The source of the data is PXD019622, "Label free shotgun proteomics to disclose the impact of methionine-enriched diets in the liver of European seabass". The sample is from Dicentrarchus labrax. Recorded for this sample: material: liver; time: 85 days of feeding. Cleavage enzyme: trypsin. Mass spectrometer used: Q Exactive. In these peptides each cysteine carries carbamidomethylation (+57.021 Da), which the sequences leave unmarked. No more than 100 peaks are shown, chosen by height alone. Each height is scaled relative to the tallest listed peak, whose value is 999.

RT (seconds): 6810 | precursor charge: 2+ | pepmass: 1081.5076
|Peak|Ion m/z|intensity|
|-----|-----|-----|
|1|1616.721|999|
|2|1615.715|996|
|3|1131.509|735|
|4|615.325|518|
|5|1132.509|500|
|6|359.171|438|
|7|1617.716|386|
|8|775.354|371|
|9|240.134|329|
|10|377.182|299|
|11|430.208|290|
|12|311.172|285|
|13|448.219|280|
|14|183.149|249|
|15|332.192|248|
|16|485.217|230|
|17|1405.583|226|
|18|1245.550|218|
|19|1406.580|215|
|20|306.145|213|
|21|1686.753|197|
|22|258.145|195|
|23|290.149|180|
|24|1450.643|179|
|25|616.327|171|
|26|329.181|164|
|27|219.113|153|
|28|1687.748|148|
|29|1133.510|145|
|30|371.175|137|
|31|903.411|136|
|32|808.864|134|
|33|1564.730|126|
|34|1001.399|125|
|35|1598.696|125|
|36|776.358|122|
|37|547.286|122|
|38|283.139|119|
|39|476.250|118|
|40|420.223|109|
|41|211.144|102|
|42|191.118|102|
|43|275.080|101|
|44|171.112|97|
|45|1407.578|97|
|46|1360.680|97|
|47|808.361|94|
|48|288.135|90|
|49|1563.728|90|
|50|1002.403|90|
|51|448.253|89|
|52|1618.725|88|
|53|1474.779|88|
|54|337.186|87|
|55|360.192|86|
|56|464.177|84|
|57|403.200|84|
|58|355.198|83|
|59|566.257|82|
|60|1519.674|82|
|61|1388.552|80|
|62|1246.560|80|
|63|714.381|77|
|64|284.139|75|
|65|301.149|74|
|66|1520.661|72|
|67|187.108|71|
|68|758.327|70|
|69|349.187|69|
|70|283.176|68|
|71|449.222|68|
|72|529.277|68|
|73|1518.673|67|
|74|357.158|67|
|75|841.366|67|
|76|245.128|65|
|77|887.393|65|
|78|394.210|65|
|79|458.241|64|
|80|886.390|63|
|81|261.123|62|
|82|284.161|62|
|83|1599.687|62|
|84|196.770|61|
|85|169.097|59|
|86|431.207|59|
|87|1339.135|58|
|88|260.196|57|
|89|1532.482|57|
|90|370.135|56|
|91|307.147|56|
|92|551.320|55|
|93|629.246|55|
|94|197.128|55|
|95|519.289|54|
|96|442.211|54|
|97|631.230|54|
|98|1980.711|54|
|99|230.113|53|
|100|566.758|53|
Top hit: AVSAFAPICNPMQCPWGQK, 99%
Mods: only the fixed ones
Formula: C95H144N26O26S3
Error: +4.6 ppm
Matched intensity: 75%
Backbone bonds with an ion: 13 of 18
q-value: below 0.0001
From protein: S-formylglutathione hydrolase (esd, A0A8P4K8E5)
Protein positions: 180-198
Protein's organism: Dicentrarchus labrax
Neutral mass: 2161.001 Da
Residues whose order the peaks leave open: A1-V2, P11-M12, P15-W16, G17-K19
Fragment annotation: 332.192 y3, 615.325 y5, 775.354 y6, 903.411 y7, 1131.509 y9, 566.257 y9^2+, 1245.550 y10, 1405.583 y11, 1518.673 y12, 1615.715 y13, 808.361 y13^2+, 1686.753 y14, 171.112 b2, 258.145 b3, 329.181 b4, 476.250 b5, 547.286 b6, 758.327 y6-NH3, 886.390 y7-NH3, 1388.552 y11-NH3, 1598.696 y13-NH3, 240.134 b3-H2O, 311.172 b4-H2O, 458.241 b5-H2O, 529.277 b6-H2O, 448.253 a5, 519.289 a6, 169.097 internal-AP, 183.149 internal-PI-CO, 187.108 internal-VS, 191.118 internal-AF-CO, 211.144 internal-PI, 219.113 internal-AF, 275.080 internal-CN, 284.139 internal-PW, 288.135 internal-SAF-H2O, 290.149 internal-AFA, 306.145 internal-SAF, 357.158 internal-PMQ, 371.175 internal-PIC, 377.182 internal-SAFA, 442.211 internal-APIC, 485.217 internal-PICN, 307.147 internal-SAF iso1, 566.758 y9^2+ iso1, 616.327 y5 iso1, 776.358 y6 iso1, 808.864 y13^2+ iso1, 887.393 y7-NH3 iso1, 1132.509 y9 iso1, 1133.510 y9 iso2, 1246.560 y10 iso1, 1406.580 y11 iso1, 1407.578 y11 iso2, 1519.674 y12 iso1, 1599.687 y13-NH3 iso1, 1616.721 y13 iso1, 1617.716 y13 iso2, 1618.725 y13 iso3, 1687.748 y14 iso1